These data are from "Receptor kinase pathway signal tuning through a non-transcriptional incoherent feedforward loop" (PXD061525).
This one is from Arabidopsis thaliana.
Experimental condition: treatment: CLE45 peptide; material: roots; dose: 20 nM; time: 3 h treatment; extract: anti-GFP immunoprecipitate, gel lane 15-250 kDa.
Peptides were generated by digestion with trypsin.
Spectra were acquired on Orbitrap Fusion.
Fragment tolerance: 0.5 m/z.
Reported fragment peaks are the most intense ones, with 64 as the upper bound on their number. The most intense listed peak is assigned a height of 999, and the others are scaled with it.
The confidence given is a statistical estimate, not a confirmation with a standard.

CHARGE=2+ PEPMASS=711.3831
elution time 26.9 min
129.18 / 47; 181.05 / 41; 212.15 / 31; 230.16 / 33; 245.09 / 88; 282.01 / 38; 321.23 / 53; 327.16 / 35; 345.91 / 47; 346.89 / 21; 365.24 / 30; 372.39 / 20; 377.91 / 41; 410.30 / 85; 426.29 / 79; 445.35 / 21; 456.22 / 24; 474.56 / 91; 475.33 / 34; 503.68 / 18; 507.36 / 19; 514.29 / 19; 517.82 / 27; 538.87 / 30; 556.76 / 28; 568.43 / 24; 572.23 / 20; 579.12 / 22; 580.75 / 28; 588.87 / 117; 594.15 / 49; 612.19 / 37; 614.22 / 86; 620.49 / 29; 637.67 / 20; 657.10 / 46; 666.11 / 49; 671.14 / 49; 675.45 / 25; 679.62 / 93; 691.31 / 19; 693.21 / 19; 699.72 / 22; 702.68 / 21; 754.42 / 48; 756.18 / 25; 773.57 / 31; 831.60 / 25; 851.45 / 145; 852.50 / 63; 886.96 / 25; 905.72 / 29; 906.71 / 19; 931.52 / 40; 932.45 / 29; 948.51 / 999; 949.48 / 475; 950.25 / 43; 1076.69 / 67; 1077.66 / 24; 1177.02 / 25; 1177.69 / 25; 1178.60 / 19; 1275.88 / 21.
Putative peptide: M(ox)PTKPPPPSQAVR
How sure: 99%
Precursor mass error: +1.4 ppm | Cleavages seen: 5 of 12 | Observed mass: 1420.752 Da | Residues the ladder does not order: M1-P2, P7-R13
Labelled peaks:
y7 754.42
y8 851.45
y8^2 426.29
y9 948.51
y9^2 474.56
y10 1076.69
y10^2 538.87
y11 1177.69
b2 245.09
y3-H2O 327.16
y8 13C 852.50
y11 13C 1178.60